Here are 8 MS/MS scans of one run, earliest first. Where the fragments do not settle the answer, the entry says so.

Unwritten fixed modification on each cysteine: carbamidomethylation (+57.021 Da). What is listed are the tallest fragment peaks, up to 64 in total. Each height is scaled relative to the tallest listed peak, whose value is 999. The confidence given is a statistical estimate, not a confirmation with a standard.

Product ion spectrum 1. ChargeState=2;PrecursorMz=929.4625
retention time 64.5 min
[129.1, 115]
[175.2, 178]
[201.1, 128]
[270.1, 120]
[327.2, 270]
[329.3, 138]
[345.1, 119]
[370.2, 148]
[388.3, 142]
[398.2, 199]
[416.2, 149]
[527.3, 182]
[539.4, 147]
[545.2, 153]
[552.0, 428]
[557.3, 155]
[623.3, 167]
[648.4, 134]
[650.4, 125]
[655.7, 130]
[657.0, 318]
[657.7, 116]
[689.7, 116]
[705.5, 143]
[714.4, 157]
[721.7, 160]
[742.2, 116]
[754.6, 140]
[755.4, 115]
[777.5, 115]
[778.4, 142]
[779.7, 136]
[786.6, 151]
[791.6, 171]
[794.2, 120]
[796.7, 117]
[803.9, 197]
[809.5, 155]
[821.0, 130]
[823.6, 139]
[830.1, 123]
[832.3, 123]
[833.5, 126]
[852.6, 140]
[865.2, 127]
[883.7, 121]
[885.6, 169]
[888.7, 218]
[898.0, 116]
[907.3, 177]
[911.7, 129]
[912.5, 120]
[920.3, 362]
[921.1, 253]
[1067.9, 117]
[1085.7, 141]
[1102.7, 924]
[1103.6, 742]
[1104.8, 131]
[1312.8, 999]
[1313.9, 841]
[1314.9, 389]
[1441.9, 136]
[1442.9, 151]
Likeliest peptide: ESAGAEPLPNNEFLVNR at M+1
Posterior probability: 99%
Monoisotopic mass: 1855.9064 Da | Bonds covered: 10 of 16 | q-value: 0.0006 | Precursor neutral mass: 1856.910 Da (M+1 peak)
Marked peaks:
[129.1, 115] (?)
[175.2, 178] (y1)
[201.1, 128] (?)
[270.1, 120] (b3-H2O)
[327.2, 270] (b4-H2O)
[329.3, 138] (?)
[345.1, 119] (b4)
[370.2, 148] (?)
[388.3, 142] (y3)
[398.2, 199] (b5-H2O)
[416.2, 149] (b5)
[527.3, 182] (b6-H2O)
[539.4, 147] (?)
[545.2, 153] (b6)
[552.0, 428] (y9 2+)
[557.3, 155] (?)
[623.3, 167] (?)
[648.4, 134] (y5)
[650.4, 125] (?)
[655.7, 130] (?)
[657.0, 318] (y11 2+)
[657.7, 116] (?)
[689.7, 116] (?)
[705.5, 143] (?)
[714.4, 157] (?)
[721.7, 160] (y12 2+)
[742.2, 116] (?)
[754.6, 140] (?)
[755.4, 115] (?)
[777.5, 115] (y6)
[778.4, 142] (?)
[779.7, 136] (?)
[786.6, 151] (?)
[791.6, 171] (?)
[794.2, 120] (?)
[796.7, 117] (?)
[803.9, 197] (?)
[809.5, 155] (?)
[821.0, 130] (y15 2+)
[823.6, 139] (?)
[830.1, 123] (?)
[832.3, 123] (?)
[833.5, 126] (?)
[852.6, 140] (b9)
[865.2, 127] (?)
[883.7, 121] (?)
[885.6, 169] (?)
[888.7, 218] (?)
[898.0, 116] (?)
[907.3, 177] (?)
[911.7, 129] (?)
[912.5, 120] (?)
[920.3, 362] (p-H2O 2+)
[921.1, 253] (?)
[1067.9, 117] (?)
[1085.7, 141] (y9-NH3)
[1102.7, 924] (y9)
[1103.6, 742] (y9 isotope)
[1104.8, 131] (?)
[1312.8, 999] (y11)
[1313.9, 841] (y11 isotope)
[1314.9, 389] (?)
[1441.9, 136] (y12)
[1442.9, 151] (y12 isotope)

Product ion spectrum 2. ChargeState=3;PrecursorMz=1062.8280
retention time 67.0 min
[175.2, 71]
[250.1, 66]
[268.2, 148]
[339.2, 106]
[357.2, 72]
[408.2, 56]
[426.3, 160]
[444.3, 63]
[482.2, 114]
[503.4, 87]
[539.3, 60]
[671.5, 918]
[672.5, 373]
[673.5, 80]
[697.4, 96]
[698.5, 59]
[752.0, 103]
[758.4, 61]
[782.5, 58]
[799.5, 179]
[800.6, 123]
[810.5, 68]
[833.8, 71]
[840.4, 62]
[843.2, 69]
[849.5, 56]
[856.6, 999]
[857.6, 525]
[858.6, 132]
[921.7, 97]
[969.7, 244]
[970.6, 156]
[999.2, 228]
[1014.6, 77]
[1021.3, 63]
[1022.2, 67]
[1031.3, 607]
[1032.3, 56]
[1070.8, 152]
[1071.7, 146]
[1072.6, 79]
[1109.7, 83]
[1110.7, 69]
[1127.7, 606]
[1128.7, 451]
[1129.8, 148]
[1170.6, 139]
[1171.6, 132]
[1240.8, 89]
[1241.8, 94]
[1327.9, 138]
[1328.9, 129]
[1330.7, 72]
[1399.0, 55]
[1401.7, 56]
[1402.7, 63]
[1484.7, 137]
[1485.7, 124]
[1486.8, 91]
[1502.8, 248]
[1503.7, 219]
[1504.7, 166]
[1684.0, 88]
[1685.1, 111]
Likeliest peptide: YGTCPNM(+15.99)SSGVCATPSTASLGTLGQPAGTVAR at M+1
Posterior probability: 99%
Monoisotopic mass: 3184.4587 Da | Bonds covered: 18 of 31 | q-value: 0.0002 | Precursor neutral mass: 3185.462 Da (M+1 peak)
Marked peaks:
[175.2, 71] (y1)
[250.1, 66] (?)
[268.2, 148] (?)
[339.2, 106] (?)
[357.2, 72] (?)
[408.2, 56] (?)
[426.3, 160] (?)
[444.3, 63] (?)
[482.2, 114] (b4)
[503.4, 87] (y5)
[539.3, 60] (?)
[671.5, 918] (y7)
[672.5, 373] (y7 isotope)
[673.5, 80] (?)
[697.4, 96] (?)
[698.5, 59] (?)
[752.0, 103] (b14 2+)
[758.4, 61] (?)
[782.5, 58] (y8-NH3)
[799.5, 179] (y8)
[800.6, 123] (?)
[810.5, 68] (?)
[833.8, 71] (?)
[840.4, 62] (b7)
[843.2, 69] (?)
[849.5, 56] (?)
[856.6, 999] (y9)
[857.6, 525] (y9 isotope)
[858.6, 132] (?)
[921.7, 97] (?)
[969.7, 244] (y10)
[970.6, 156] (y10 isotope)
[999.2, 228] (?)
[1014.6, 77] (b9)
[1021.3, 63] (b20-H2O 2+)
[1022.2, 67] (?)
[1031.3, 607] (?)
[1032.3, 56] (?)
[1070.8, 152] (y11)
[1071.7, 146] (?)
[1072.6, 79] (?)
[1109.7, 83] (?)
[1110.7, 69] (?)
[1127.7, 606] (y12)
[1128.7, 451] (y12 isotope)
[1129.8, 148] (?)
[1170.6, 139] (b11)
[1171.6, 132] (?)
[1240.8, 89] (y13)
[1241.8, 94] (?)
[1327.9, 138] (y14)
[1328.9, 129] (y14 isotope)
[1330.7, 72] (b12)
[1399.0, 55] (y15)
[1401.7, 56] (b13)
[1402.7, 63] (?)
[1484.7, 137] (b14-H2O)
[1485.7, 124] (?)
[1486.8, 91] (?)
[1502.8, 248] (b14 or y31-H2O 2+)
[1503.7, 219] (?)
[1504.7, 166] (?)
[1684.0, 88] (y18)
[1685.1, 111] (y18 isotope)

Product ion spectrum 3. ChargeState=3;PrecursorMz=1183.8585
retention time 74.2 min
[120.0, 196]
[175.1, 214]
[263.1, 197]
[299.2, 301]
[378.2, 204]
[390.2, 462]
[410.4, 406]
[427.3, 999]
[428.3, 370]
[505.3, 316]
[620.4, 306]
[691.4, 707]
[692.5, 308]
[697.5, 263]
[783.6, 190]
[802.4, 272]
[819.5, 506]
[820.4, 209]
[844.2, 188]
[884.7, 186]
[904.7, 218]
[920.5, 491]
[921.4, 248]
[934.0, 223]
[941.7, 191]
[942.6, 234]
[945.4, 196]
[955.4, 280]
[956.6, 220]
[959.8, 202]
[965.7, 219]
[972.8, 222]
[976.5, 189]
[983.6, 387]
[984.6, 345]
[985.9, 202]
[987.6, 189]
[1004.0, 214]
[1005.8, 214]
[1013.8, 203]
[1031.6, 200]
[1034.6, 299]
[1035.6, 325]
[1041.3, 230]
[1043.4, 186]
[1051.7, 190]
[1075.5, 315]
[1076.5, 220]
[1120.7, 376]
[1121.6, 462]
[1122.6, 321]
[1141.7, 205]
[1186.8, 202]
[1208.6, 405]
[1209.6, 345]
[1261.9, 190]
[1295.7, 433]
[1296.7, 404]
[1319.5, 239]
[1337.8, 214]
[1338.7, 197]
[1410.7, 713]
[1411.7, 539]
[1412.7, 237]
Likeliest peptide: KQGIPGSDSLGTSSADFDFDIDSSSNTQADDSQR at M+1
Posterior probability: 99%
Monoisotopic mass: 3547.5459 Da | Bonds covered: 18 of 33 | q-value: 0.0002 | Precursor neutral mass: 3548.554 Da (M+1 peak)
Marked peaks:
[120.0, 196] (?)
[175.1, 214] (y1)
[263.1, 197] (b5 2+)
[299.2, 301] (?)
[378.2, 204] (?)
[390.2, 462] (y3)
[410.4, 406] (b4-NH3 or y7 2+)
[427.3, 999] (b4)
[428.3, 370] (b4 isotope)
[505.3, 316] (y4)
[620.4, 306] (y5)
[691.4, 707] (y6)
[692.5, 308] (y6 isotope)
[697.5, 263] (?)
[783.6, 190] (b8)
[802.4, 272] (y7-NH3)
[819.5, 506] (y7)
[820.4, 209] (y7 isotope)
[844.2, 188] (?)
[884.7, 186] (?)
[904.7, 218] (?)
[920.5, 491] (y8)
[921.4, 248] (y8 isotope)
[934.0, 223] (?)
[941.7, 191] (?)
[942.6, 234] (?)
[945.4, 196] (?)
[955.4, 280] (?)
[956.6, 220] (?)
[959.8, 202] (?)
[965.7, 219] (b10-H2O)
[972.8, 222] (?)
[976.5, 189] (?)
[983.6, 387] (b10)
[984.6, 345] (?)
[985.9, 202] (?)
[987.6, 189] (?)
[1004.0, 214] (?)
[1005.8, 214] (?)
[1013.8, 203] (b20 2+)
[1031.6, 200] (?)
[1034.6, 299] (y9)
[1035.6, 325] (?)
[1041.3, 230] (?)
[1043.4, 186] (?)
[1051.7, 190] (?)
[1075.5, 315] (?)
[1076.5, 220] (?)
[1120.7, 376] (?)
[1121.6, 462] (y10)
[1122.6, 321] (y10 isotope)
[1141.7, 205] (b12)
[1186.8, 202] (?)
[1208.6, 405] (y11)
[1209.6, 345] (y11 isotope)
[1261.9, 190] (?)
[1295.7, 433] (y12)
[1296.7, 404] (y12 isotope)
[1319.5, 239] (?)
[1337.8, 214] (?)
[1338.7, 197] (?)
[1410.7, 713] (y13)
[1411.7, 539] (y13 isotope)
[1412.7, 237] (?)

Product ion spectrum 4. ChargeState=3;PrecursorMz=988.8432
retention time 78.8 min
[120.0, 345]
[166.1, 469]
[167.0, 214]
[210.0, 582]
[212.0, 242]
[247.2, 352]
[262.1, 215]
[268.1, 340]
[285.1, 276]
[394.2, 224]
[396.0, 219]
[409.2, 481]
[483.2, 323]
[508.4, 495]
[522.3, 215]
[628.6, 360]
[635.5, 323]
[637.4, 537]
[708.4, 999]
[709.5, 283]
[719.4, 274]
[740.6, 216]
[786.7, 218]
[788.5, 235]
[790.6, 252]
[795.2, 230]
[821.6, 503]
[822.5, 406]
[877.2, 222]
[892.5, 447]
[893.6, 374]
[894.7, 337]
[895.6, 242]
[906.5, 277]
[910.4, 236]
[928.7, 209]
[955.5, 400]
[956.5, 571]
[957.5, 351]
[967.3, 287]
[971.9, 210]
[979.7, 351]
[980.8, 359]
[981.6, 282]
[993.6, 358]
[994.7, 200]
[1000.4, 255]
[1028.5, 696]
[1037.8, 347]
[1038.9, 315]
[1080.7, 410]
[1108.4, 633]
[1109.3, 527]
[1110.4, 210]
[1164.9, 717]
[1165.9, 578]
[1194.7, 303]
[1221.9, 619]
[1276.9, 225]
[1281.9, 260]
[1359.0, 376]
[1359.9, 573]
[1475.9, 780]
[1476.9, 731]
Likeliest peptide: VM(+15.99)FQLLCGGSQHPFGHLGPPASPLVTAK at M+2
Posterior probability: 98%
Monoisotopic mass: 2961.4993 Da | Bonds covered: 12 of 27 | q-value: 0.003 | Precursor neutral mass: 2963.508 Da (M+2 peak)
Marked peaks:
[120.0, 345] (imm. F)
[166.1, 469] (?)
[167.0, 214] (?)
[210.0, 582] (y4 2+)
[212.0, 242] (?)
[247.2, 352] (b2)
[262.1, 215] (?)
[268.1, 340] (?)
[285.1, 276] (?)
[394.2, 224] (b3 or y8 2+)
[396.0, 219] (?)
[409.2, 481] (?)
[483.2, 323] (?)
[508.4, 495] (?)
[522.3, 215] (b4)
[628.6, 360] (y6)
[635.5, 323] (b5)
[637.4, 537] (?)
[708.4, 999] (?)
[709.5, 283] (?)
[719.4, 274] (?)
[740.6, 216] (?)
[786.7, 218] (y8)
[788.5, 235] (?)
[790.6, 252] (?)
[795.2, 230] (y16 2+)
[821.6, 503] (?)
[822.5, 406] (?)
[877.2, 222] (?)
[892.5, 447] (?)
[893.6, 374] (?)
[894.7, 337] (?)
[895.6, 242] (?)
[906.5, 277] (y26 3+)
[910.4, 236] (?)
[928.7, 209] (?)
[955.5, 400] (y27 3+)
[956.5, 571] (?)
[957.5, 351] (?)
[967.3, 287] (?)
[971.9, 210] (?)
[979.7, 351] (?)
[980.8, 359] (y10)
[981.6, 282] (y10 isotope)
[993.6, 358] (?)
[994.7, 200] (?)
[1000.4, 255] (?)
[1028.5, 696] (y21 2+)
[1037.8, 347] (y11)
[1038.9, 315] (?)
[1080.7, 410] (?)
[1108.4, 633] (y22 2+)
[1109.3, 527] (?)
[1110.4, 210] (?)
[1164.9, 717] (y23 2+)
[1165.9, 578] (?)
[1194.7, 303] (?)
[1221.9, 619] (?)
[1276.9, 225] (?)
[1281.9, 260] (?)
[1359.0, 376] (y26 2+)
[1359.9, 573] (?)
[1475.9, 780] (?)
[1476.9, 731] (?)

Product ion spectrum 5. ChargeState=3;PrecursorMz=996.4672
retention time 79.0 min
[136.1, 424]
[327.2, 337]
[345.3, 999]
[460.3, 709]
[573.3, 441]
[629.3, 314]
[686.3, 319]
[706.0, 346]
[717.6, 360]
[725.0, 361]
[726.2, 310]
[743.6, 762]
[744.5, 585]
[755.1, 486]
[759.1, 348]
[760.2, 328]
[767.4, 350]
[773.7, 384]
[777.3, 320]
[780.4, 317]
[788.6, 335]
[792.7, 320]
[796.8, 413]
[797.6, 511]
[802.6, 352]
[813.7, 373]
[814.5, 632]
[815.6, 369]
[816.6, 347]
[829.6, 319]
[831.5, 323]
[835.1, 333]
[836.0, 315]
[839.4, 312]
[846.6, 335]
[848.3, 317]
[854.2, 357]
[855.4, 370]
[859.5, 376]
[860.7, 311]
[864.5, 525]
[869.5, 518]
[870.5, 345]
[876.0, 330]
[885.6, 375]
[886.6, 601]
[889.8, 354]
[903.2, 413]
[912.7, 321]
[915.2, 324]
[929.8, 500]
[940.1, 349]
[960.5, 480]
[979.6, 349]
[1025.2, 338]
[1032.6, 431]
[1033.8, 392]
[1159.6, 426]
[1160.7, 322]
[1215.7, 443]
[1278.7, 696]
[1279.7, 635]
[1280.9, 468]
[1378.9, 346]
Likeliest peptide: EADPTKGFNAQTGEYVDMM(+15.99)AAGIIDPTK at M+1
Posterior probability: 80%
Alternative assignments: EADPTKGFNAQTGEYVDM(+15.99)MAAGIIDPTK at M+1 15%
The peaks do not settle the modification site.
Precursor neutral mass: 2986.380 Da (M+1 peak)
Marked peaks for the first candidate:
[136.1, 424] (imm. Y)
[327.2, 337] (?)
[345.3, 999] (y3)
[460.3, 709] (y4)
[573.3, 441] (y5)
[629.3, 314] (?)
[686.3, 319] (?)
[706.0, 346] (?)
[717.6, 360] (?)
[725.0, 361] (?)
[726.2, 310] (?)
[743.6, 762] (y7)
[744.5, 585] (?)
[755.1, 486] (?)
[759.1, 348] (?)
[760.2, 328] (?)
[767.4, 350] (?)
[773.7, 384] (?)
[777.3, 320] (?)
[780.4, 317] (?)
[788.6, 335] (?)
[792.7, 320] (?)
[796.8, 413] (?)
[797.6, 511] (?)
[802.6, 352] (?)
[813.7, 373] (?)
[814.5, 632] (y8)
[815.6, 369] (y8 isotope)
[816.6, 347] (?)
[829.6, 319] (?)
[831.5, 323] (?)
[835.1, 333] (?)
[836.0, 315] (?)
[839.4, 312] (?)
[846.6, 335] (?)
[848.3, 317] (?)
[854.2, 357] (?)
[855.4, 370] (?)
[859.5, 376] (?)
[860.7, 311] (?)
[864.5, 525] (?)
[869.5, 518] (?)
[870.5, 345] (?)
[876.0, 330] (?)
[885.6, 375] (y9)
[886.6, 601] (?)
[889.8, 354] (?)
[903.2, 413] (?)
[912.7, 321] (b17 2+)
[915.2, 324] (?)
[929.8, 500] (y26 3+)
[940.1, 349] (?)
[960.5, 480] (b9)
[979.6, 349] (?)
[1025.2, 338] (?)
[1032.6, 431] (y10)
[1033.8, 392] (?)
[1159.6, 426] (b11)
[1160.7, 322] (b11 isotope)
[1215.7, 443] (?)
[1278.7, 696] (y12)
[1279.7, 635] (y12 isotope)
[1280.9, 468] (?)
[1378.9, 346] (?)

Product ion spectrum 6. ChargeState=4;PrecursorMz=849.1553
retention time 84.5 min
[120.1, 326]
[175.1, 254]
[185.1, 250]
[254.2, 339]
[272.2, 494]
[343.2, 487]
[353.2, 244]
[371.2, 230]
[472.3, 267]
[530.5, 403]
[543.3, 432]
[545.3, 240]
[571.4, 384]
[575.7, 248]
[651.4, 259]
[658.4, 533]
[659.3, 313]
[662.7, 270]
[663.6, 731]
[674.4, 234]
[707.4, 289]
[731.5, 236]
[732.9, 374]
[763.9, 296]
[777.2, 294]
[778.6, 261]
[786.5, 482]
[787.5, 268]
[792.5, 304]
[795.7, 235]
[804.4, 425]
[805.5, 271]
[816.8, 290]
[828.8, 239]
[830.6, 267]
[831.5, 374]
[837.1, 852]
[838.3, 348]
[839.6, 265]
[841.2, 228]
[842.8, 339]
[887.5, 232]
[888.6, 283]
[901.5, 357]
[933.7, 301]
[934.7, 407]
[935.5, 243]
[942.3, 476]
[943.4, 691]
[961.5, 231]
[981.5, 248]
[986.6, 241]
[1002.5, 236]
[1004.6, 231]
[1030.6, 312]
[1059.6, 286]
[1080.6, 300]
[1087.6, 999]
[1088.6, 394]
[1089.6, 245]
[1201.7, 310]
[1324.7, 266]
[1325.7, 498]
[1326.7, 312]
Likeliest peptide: NKQQQLFCVACQTFLPASALGEDQDAEAPR at M+1
Posterior probability: 90%
Monoisotopic mass: 3391.5925 Da | Bonds covered: 13 of 29 | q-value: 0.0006 | Precursor neutral mass: 3392.592 Da (M+1 peak)
Marked peaks:
[120.1, 326] (imm. F)
[175.1, 254] (y1)
[185.1, 250] (?)
[254.2, 339] (y2-H2O)
[272.2, 494] (y2)
[343.2, 487] (y3)
[353.2, 244] (b3-H2O)
[371.2, 230] (b3)
[472.3, 267] (y4)
[530.5, 403] (?)
[543.3, 432] (y5)
[545.3, 240] (?)
[571.4, 384] (?)
[575.7, 248] (?)
[651.4, 259] (?)
[658.4, 533] (y6)
[659.3, 313] (?)
[662.7, 270] (?)
[663.6, 731] (?)
[674.4, 234] (?)
[707.4, 289] (?)
[731.5, 236] (?)
[732.9, 374] (?)
[763.9, 296] (y15 2+)
[777.2, 294] (?)
[778.6, 261] (?)
[786.5, 482] (y7)
[787.5, 268] (y7 isotope)
[792.5, 304] (?)
[795.7, 235] (?)
[804.4, 425] (?)
[805.5, 271] (?)
[816.8, 290] (?)
[828.8, 239] (?)
[830.6, 267] (?)
[831.5, 374] (?)
[837.1, 852] (?)
[838.3, 348] (?)
[839.6, 265] (?)
[841.2, 228] (?)
[842.8, 339] (?)
[887.5, 232] (b7)
[888.6, 283] (?)
[901.5, 357] (y8)
[933.7, 301] (?)
[934.7, 407] (?)
[935.5, 243] (?)
[942.3, 476] (?)
[943.4, 691] (?)
[961.5, 231] (?)
[981.5, 248] (?)
[986.6, 241] (?)
[1002.5, 236] (?)
[1004.6, 231] (?)
[1030.6, 312] (y9)
[1059.6, 286] (?)
[1080.6, 300] (?)
[1087.6, 999] (y10)
[1088.6, 394] (?)
[1089.6, 245] (?)
[1201.7, 310] (?)
[1324.7, 266] (?)
[1325.7, 498] (?)
[1326.7, 312] (?)

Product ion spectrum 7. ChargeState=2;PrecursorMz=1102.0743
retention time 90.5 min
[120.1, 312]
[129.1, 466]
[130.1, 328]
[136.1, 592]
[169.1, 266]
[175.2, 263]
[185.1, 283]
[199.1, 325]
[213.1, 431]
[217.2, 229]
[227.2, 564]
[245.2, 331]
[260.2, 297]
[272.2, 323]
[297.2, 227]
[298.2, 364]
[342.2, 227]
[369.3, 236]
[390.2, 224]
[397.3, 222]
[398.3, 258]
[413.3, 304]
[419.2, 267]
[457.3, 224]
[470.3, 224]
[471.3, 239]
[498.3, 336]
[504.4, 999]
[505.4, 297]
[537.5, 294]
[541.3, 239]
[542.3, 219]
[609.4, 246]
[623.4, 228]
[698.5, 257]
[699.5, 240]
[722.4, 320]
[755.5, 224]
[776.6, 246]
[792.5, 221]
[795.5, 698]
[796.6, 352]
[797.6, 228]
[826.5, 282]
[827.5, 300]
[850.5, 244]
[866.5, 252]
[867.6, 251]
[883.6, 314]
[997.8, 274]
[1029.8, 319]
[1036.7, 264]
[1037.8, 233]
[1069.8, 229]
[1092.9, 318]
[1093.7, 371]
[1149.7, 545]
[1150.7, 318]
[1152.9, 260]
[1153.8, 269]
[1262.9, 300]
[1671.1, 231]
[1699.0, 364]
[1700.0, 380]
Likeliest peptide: ERPDLSQPLISDEAFPFLK at M+1
Posterior probability: 95%
Monoisotopic mass: 2201.1368 Da | Bonds covered: 9 of 18 | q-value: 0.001 | Precursor neutral mass: 2202.134 Da (M+1 peak)
Marked peaks:
[120.1, 312] (imm. F)
[129.1, 466] (y1-H2O)
[130.1, 328] (?)
[136.1, 592] (?)
[169.1, 266] (?)
[175.2, 263] (?)
[185.1, 283] (?)
[199.1, 325] (?)
[213.1, 431] (?)
[217.2, 229] (?)
[227.2, 564] (?)
[245.2, 331] (?)
[260.2, 297] (y2)
[272.2, 323] (?)
[297.2, 227] (?)
[298.2, 364] (?)
[342.2, 227] (?)
[369.3, 236] (?)
[390.2, 224] (y3-NH3)
[397.3, 222] (?)
[398.3, 258] (?)
[413.3, 304] (?)
[419.2, 267] (?)
[457.3, 224] (?)
[470.3, 224] (a4)
[471.3, 239] (?)
[498.3, 336] (b4)
[504.4, 999] (y4)
[505.4, 297] (y4 isotope)
[537.5, 294] (?)
[541.3, 239] (?)
[542.3, 219] (?)
[609.4, 246] (?)
[623.4, 228] (?)
[698.5, 257] (b6)
[699.5, 240] (?)
[722.4, 320] (y6)
[755.5, 224] (?)
[776.6, 246] (b14 2+)
[792.5, 221] (?)
[795.5, 698] (?)
[796.6, 352] (?)
[797.6, 228] (?)
[826.5, 282] (b7)
[827.5, 300] (?)
[850.5, 244] (?)
[866.5, 252] (?)
[867.6, 251] (?)
[883.6, 314] (?)
[997.8, 274] (?)
[1029.8, 319] (?)
[1036.7, 264] (b9)
[1037.8, 233] (?)
[1069.8, 229] (?)
[1092.9, 318] (p-H2O 2+)
[1093.7, 371] (?)
[1149.7, 545] (b10)
[1150.7, 318] (b10 isotope)
[1152.9, 260] (?)
[1153.8, 269] (?)
[1262.9, 300] (?)
[1671.1, 231] (?)
[1699.0, 364] (b15)
[1700.0, 380] (b15 isotope)

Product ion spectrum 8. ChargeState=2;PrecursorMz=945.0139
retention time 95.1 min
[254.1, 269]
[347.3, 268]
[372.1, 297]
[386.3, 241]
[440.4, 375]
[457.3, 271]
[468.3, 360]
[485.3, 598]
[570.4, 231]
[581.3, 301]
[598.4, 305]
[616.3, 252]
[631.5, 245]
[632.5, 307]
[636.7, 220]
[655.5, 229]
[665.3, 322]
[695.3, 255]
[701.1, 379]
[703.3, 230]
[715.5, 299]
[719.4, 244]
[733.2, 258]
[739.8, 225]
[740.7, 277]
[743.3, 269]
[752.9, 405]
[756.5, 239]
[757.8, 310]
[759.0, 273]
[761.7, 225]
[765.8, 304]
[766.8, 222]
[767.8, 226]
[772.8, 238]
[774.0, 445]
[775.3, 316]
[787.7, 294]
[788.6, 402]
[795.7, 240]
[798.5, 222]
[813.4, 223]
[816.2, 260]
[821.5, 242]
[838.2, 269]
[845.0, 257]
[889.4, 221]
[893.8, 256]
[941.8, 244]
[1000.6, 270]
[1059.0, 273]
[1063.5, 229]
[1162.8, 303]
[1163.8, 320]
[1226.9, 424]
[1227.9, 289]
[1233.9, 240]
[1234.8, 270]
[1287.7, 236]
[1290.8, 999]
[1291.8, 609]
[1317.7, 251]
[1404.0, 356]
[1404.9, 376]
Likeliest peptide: LSANVIGAVM(+15.99)EGVNAVISK at M+1
Posterior probability: 98%
Monoisotopic mass: 1887.0135 Da | Bonds covered: 9 of 18 | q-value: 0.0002 | Precursor neutral mass: 1888.013 Da (M+1 peak)
Marked peaks:
[254.1, 269] (b3-H2O)
[347.3, 268] (y3)
[372.1, 297] (?)
[386.3, 241] (b4)
[440.4, 375] (?)
[457.3, 271] (a5)
[468.3, 360] (b5-NH3)
[485.3, 598] (b5)
[570.4, 231] (a6)
[581.3, 301] (?)
[598.4, 305] (b6)
[616.3, 252] (?)
[631.5, 245] (y6)
[632.5, 307] (?)
[636.7, 220] (?)
[655.5, 229] (b7)
[665.3, 322] (?)
[695.3, 255] (?)
[701.1, 379] (?)
[703.3, 230] (?)
[715.5, 299] (?)
[719.4, 244] (?)
[733.2, 258] (?)
[739.8, 225] (?)
[740.7, 277] (?)
[743.3, 269] (?)
[752.9, 405] (?)
[756.5, 239] (?)
[757.8, 310] (?)
[759.0, 273] (?)
[761.7, 225] (?)
[765.8, 304] (?)
[766.8, 222] (?)
[767.8, 226] (?)
[772.8, 238] (?)
[774.0, 445] (?)
[775.3, 316] (?)
[787.7, 294] (y8)
[788.6, 402] (?)
[795.7, 240] (?)
[798.5, 222] (?)
[813.4, 223] (?)
[816.2, 260] (?)
[821.5, 242] (?)
[838.2, 269] (?)
[845.0, 257] (?)
[889.4, 221] (?)
[893.8, 256] (?)
[941.8, 244] (?)
[1000.6, 270] (?)
[1059.0, 273] (?)
[1063.5, 229] (y10)
[1162.8, 303] (y11)
[1163.8, 320] (?)
[1226.9, 424] (?)
[1227.9, 289] (?)
[1233.9, 240] (y12)
[1234.8, 270] (?)
[1287.7, 236] (?)
[1290.8, 999] (y13)
[1291.8, 609] (y13 isotope)
[1317.7, 251] (?)
[1404.0, 356] (y14)
[1404.9, 376] (y14 isotope)

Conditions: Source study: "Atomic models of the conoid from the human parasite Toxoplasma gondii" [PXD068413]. Biological source: Toxoplasma gondii. Isolated conoid preparation run on 12% Bis-Tris SDS-PAGE, lanes cut into three sections and pooled, in-gel trypsin digestion; 2 h gradient on C18 CSH nanocolumn, Orbitrap Eclipse OT-IT-HCD. The protease used was trypsin. Instrument used: Orbitrap Eclipse. Fragment m/z values are accurate only to about 0.5.